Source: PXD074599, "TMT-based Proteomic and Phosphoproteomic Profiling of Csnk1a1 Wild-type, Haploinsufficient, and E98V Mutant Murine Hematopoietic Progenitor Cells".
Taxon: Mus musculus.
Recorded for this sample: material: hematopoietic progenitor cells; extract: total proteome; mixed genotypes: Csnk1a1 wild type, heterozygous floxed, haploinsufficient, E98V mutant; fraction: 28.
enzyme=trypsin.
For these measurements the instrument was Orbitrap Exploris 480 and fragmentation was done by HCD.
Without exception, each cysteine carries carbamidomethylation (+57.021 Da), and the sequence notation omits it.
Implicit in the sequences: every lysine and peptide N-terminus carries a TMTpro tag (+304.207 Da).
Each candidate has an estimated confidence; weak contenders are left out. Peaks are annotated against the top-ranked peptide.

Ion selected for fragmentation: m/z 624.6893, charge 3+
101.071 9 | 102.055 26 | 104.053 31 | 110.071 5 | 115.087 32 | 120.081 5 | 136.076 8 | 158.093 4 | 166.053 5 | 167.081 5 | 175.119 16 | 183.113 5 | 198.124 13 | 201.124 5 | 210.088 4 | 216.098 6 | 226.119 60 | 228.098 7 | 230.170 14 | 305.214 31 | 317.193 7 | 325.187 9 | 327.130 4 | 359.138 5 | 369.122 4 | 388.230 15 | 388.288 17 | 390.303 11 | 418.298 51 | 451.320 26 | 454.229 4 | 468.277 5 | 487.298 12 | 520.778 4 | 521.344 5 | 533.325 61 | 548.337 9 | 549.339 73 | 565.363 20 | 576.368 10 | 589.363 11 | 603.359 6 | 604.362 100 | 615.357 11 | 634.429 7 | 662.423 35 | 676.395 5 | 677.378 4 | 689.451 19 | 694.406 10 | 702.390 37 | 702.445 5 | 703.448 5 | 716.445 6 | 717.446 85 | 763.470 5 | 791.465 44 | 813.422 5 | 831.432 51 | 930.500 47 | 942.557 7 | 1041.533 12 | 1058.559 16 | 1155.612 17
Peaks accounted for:
| m/z | ion |
|---|---|
| 604.362 | b3+ |
| 717.446 | b4+ |
| 533.325 | b2+ |
| 226.119 | internal-PQ |
| 418.298 | b1+ |
| 831.432 | y8+ |
| 930.500 | y9+ |
| 702.390 | y7+ |
| 305.214 | tag ion |
| 102.055 | immonium E |
| 689.451 | a4+ |
| 1155.612 | y11+ |
| 175.119 | y1+ |
| 1058.559 | y10+ |
| 388.230 | y4+ |
| 198.124 | internal-PQ-CO |
| 1041.533 | y10-NH3+ |
| 487.298 | y5+ |
| 615.357 | y6+ |
| 390.303 | a1+ |
| 576.368 | a3+ |
| 325.187 | internal-PQV |
| 101.071 | immonium Q |
| 942.557 | b6+ |
| 317.193 | y3+ |
| 216.098 | internal-SQ |
| 813.422 | y8-H2O+ |
| 454.229 | internal-PQVE |
| 158.093 | y1-NH3+ |
| 520.778 | y10-H2O++ |
Peptide call: LDALPQVESQVAAAR (confidence 0.99)
Mods: only the fixed ones; Molecular formula: C75[13C]7H139N21[15N]2O26; Theoretical neutral mass: 1871.0437 Da; Mass error: +1.3 ppm; Bonds covered: 13 of 14; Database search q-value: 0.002; Protein match: Lysine-specific demethylase 5A (Kdm5a, Q3UXZ9); Location: 1037-1051; Organism: Mus musculus; Precursor neutral mass: 1871.046 Da; Order taken from the database: none